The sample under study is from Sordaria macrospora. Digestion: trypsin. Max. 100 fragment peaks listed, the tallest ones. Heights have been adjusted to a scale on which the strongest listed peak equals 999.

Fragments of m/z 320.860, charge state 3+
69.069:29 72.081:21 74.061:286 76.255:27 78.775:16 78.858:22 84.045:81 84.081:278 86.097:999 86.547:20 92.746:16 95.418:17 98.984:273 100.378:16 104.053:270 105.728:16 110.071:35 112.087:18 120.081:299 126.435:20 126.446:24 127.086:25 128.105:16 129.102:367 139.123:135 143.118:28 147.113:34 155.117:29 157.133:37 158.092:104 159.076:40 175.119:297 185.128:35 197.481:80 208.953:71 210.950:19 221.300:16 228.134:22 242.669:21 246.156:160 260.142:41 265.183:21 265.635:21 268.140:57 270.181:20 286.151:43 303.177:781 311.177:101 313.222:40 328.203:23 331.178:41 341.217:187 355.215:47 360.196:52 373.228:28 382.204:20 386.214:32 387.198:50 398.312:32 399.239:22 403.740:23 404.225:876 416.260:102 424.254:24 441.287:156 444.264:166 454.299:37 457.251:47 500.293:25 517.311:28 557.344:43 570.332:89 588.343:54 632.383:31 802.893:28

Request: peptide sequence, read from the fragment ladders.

Neutral precursor mass: 959.558 Da, from m/z 320.860 at charge 3+.

Reading the y ions from the C-terminus, with water plus a proton (19.018) as the start:
y1 175.119: +156.101 = R
y2 246.156: +71.037 = A
y3 303.177: +57.021 = G
y4 404.225: +101.048 = T
y5 517.311: +113.086 = L/I
y6 588.343: +71.032 = A
MH+ exceeds the last y ion by 372.22, corresponding to an open gap

b series, N-terminal end first, starting from the mass of a proton (1.007):
b2 260.142: +259.135 = a gap that may be K + M (this step gives no order)
b3 373.228: +113.086 = L/I
b4 444.264: +71.036 = A
b5 557.344: +113.080 = L/I

From these steps alone: (259.135 Da)LALTGAR. Any L could be I.

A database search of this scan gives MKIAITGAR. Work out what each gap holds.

259.135 Da is MK, whose residues add up to 259.135.
Total: 959.559 Da calculated, 959.558 Da from the precursor.

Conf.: near certain
Peak assignments: [(74.061, "immonium T"), (84.081, "immonium K-NH3"), (86.097, "immonium L/I"), (104.053, "immonium M"), (112.087, "immonium R-NH3"), (157.133, "IA-CO internal"), (158.092, "y1-NH3"), (159.076, "TG internal"), (175.119, "y1"), (185.128, "IA internal"), (246.156, "y2"), (260.142, "b2"), (286.151, "y3-NH3"), (303.177, "y3"), (313.222, "KIA internal"), (355.215, "b3-H2O"), (373.228, "b3"), (386.214, "y4-H2O"), (387.198, "y4-NH3"), (404.225, "y4"), (444.264, "b4"), (517.311, "y5"), (557.344, "b5"), (570.332, "y6-H2O"), (588.343, "y6")]